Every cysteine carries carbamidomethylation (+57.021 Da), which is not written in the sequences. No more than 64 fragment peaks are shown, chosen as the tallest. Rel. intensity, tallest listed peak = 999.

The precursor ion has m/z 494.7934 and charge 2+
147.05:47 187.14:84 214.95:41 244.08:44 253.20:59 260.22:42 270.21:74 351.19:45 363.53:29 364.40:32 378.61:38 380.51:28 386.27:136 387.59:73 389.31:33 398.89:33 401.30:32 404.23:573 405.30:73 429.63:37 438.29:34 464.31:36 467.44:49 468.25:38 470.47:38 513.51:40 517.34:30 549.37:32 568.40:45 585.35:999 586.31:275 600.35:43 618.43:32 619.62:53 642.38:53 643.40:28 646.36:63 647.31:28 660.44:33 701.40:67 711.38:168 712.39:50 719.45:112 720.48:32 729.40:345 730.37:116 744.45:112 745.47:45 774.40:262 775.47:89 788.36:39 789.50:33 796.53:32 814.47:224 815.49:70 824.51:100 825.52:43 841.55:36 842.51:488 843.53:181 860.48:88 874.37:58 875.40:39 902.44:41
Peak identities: 585.35 is b5; 404.23 is y4; 842.51 is b8; 729.40 is b7; 586.31 is b5 isotope; 814.47 is a8; 843.53 is b8 isotope; 711.38 is b7-H2O; 386.27 is y4-H2O; 730.37 is b7 isotope; 719.45 is y7; 824.51 is b8-H2O; 270.21 is b2; 405.30 is y4 isotope; 253.20 is b2-NH3; 642.38 is b6; 147.05 is y1; 568.40 is b5-NH3; 260.22 is y2; 470.47 is b4; 438.29 is y8++; 720.48 is y7 isotope; 643.40 is b6 isotope
Top hit: IRLSDGSLK
Confidence: confident
Elemental formula: C42H77N13O14; Mass error: +1.0 ppm; Backbone bonds with an ion: 7 of 8; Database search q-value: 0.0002; Species: Homo sapiens

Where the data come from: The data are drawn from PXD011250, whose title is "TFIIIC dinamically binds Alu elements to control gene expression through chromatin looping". The sample originates from Homo sapiens. Proteolysis: trypsin. Tandem mass spectra were obtained on LTQ Orbitrap Velos by means of CID fragmentation. MS2 resolution: low (0.5 m/z tolerance).